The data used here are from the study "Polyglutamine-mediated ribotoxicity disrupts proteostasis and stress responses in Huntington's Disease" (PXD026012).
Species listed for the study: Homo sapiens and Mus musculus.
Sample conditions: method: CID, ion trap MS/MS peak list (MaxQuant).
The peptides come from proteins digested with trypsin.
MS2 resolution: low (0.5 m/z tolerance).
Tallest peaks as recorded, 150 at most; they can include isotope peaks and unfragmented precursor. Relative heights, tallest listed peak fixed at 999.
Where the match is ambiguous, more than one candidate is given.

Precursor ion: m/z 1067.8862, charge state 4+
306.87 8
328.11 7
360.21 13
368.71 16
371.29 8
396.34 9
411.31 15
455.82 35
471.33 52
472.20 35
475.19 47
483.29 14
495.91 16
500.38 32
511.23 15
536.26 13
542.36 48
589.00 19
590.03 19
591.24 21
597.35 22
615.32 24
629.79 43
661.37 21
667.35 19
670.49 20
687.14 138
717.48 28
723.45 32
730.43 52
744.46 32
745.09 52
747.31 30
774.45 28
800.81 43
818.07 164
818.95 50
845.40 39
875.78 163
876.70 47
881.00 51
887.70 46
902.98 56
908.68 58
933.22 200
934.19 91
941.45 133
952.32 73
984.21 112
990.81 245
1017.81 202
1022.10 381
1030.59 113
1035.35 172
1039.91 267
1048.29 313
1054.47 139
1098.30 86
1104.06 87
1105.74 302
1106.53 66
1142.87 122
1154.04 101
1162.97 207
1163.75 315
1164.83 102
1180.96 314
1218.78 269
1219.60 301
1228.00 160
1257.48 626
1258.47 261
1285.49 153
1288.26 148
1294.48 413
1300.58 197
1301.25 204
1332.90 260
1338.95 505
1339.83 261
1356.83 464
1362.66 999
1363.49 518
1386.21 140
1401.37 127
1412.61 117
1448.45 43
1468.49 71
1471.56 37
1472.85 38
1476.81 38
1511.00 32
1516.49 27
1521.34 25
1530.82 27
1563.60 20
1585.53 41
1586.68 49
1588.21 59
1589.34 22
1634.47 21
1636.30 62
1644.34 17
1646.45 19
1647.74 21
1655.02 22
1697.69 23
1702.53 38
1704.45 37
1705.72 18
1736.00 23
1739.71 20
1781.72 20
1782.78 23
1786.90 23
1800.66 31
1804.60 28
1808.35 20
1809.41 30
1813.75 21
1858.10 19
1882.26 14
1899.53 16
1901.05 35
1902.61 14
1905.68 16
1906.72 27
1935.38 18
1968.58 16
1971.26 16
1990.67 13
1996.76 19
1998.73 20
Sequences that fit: no peptide assigned